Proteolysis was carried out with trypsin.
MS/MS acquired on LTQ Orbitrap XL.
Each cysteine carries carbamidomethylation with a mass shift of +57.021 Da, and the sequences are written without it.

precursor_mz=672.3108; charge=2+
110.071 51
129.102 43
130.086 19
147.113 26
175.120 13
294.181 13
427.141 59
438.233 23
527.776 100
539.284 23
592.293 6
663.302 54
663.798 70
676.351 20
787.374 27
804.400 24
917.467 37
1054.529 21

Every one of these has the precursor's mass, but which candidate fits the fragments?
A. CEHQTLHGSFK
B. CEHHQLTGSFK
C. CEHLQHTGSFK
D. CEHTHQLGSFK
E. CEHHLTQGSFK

C, namely CEHLQHTGSFK.

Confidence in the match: 0.99
Peaks accounted for:
- immonium H, 110.071
- y1-H2O, 129.102
- y1-NH3, 130.086
- y1, 147.113
- y2, 294.181
- b3, 427.141
- y4, 438.233
- y9^2+, 527.776
- y5, 539.284
- y10^2+, 592.293
- p-H2O^2+, 663.302
- p-NH3^2+, 663.798
- y6, 676.351
- y7-NH3, 787.374
- y7, 804.400
- y8, 917.467
- y9, 1054.529